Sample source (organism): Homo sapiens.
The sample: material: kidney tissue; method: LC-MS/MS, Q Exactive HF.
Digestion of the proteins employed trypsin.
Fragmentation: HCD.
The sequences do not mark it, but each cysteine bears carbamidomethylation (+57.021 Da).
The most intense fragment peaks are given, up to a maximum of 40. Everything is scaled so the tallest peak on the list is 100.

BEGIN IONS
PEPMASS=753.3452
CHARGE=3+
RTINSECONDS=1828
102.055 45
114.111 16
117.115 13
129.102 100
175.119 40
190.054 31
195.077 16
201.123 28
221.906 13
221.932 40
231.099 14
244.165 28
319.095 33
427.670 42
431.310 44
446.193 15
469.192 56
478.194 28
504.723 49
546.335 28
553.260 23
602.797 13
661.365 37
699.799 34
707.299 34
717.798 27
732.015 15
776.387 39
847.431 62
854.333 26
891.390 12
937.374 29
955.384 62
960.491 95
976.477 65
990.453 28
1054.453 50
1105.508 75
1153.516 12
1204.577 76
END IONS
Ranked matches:
- YREEEM[Oxidation]TVVEEADDDKKR	99%
Formula: C92H148N26O38S; Theoretical neutral mass: 2257.0169 Da; Protein match: Beta-catenin-like protein 1 (CTNNBL1, Q8WYA6); Neutral mass: 2257.014 Da
Ion assignments: 102.06 immonium E; 175.12 y1; 201.12 internal-TV; 427.67 b6^2; 431.31 y3; 469.19 b7-H2O^2; 478.19 b7^2; 546.34 y4; 553.26 y9^2; 602.80 y10^2; 661.37 y5; 707.30 b5; 732.02 precursor-CH4SO^3; 776.39 y6; 847.43 y7; 854.33 b6; 891.39 b7-CH4SO; 937.37 b7-H2O; 955.38 b7; 976.48 y8; 990.45 b8-CH4SO; 1054.45 b8; 1105.51 y9; 1153.52 b9; 1204.58 y10